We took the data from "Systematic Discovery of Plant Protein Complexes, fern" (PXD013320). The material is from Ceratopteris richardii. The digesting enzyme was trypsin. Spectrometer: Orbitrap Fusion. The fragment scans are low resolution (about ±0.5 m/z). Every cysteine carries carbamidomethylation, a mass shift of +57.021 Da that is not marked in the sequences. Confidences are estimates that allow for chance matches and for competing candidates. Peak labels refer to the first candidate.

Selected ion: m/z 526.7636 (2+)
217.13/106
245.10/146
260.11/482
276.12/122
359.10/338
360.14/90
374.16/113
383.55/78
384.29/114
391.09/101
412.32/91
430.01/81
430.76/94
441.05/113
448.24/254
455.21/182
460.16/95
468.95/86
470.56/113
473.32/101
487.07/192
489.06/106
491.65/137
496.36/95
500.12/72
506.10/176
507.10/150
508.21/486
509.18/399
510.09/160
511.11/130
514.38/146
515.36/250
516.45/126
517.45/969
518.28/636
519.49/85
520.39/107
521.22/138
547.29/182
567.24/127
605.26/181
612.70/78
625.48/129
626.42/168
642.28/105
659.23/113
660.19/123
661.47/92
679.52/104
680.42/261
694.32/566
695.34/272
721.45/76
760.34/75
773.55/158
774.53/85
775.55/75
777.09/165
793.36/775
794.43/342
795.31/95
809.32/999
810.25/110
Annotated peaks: y2 276.12, y3 391.09, y4 448.24, y5 547.29, y6 694.32, y7 793.36, b2 260.11, b3 359.10, b4 506.10, b5 605.26, y3-NH3 374.16, b7-NH3 760.34, precursor-H2O++ 517.45, b3 M+1 360.14, y6 M+1 695.34, y7 M+1 794.43
Proposed peptide: MQVFVGDTR
Match probability: 0.99
PTMs: none | Calculated mass: 1051.5121 Da | Explained intensity: 39% | Backbone bonds with an ion: 6 of 8 | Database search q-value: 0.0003 | Protein match: NAD(P)-binding domain-containing protein (KP509_21G005600, A0A8T2SAH0) | Location: 131-139 | Taxon: Ceratopteris richardii